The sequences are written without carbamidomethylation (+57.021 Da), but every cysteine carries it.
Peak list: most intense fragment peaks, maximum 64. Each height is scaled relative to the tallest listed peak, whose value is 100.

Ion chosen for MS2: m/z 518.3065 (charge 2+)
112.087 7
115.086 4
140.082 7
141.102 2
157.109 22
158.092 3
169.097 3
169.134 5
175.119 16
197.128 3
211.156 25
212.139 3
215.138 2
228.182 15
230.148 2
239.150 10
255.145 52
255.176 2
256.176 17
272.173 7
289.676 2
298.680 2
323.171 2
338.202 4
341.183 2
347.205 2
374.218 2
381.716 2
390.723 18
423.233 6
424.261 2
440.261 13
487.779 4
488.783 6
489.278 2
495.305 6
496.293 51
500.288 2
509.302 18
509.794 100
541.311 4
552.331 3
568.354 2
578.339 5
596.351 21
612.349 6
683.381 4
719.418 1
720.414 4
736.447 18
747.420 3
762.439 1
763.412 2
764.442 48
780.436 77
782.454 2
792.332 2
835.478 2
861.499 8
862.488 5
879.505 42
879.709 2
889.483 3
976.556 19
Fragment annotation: 175.119 is y1, 272.173 is y2, 440.261 is y4, 541.311 is y5, 612.349 is y6, 683.381 is y7, 780.436 is y8, 390.723 is y8²⁺, 879.505 is y9, 256.176 is b2, 424.261 is b4, 495.305 is b5, 596.351 is b6, 298.680 is b6²⁺, 347.205 is b7²⁺, 764.442 is b8, 861.499 is b9, 157.109 is y1-H2O, 158.092 is y1-NH3, 255.145 is y2-NH3, 423.233 is y4-NH3, 763.412 is y8-NH3, 381.716 is y8-H2O²⁺, 862.488 is y9-NH3, 239.150 is b2-NH3, 578.339 is b6-H2O, 289.676 is b6-H2O²⁺, 338.202 is b7-H2O²⁺, 747.420 is b8-NH3, 374.218 is b8-NH3²⁺, 228.182 is a2, 568.354 is a6, 736.447 is a8, 509.302 is precursor-H2O²⁺, 509.794 is precursor-NH3²⁺, 141.102 is int(PA-CO), 169.097 is int(PA), 169.134 is int(VP-CO), 197.128 is int(VP), 341.183 is int(PAAT), 112.087 is immonium R-NH3
Putative peptide: RVPAATPAPR, firm, 99%
Formula: C45H78N16O12
Monoisotopic mass: 1034.5985 Da
Matched intensity: 80%
Bonds covered: 9 of 9
Measured neutral mass: 1034.598 Da
Residues whose order the peaks leave open: none

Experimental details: The sample: run type: standard. The method of fragmentation was HCD. These are synthetic peptides, not a digest.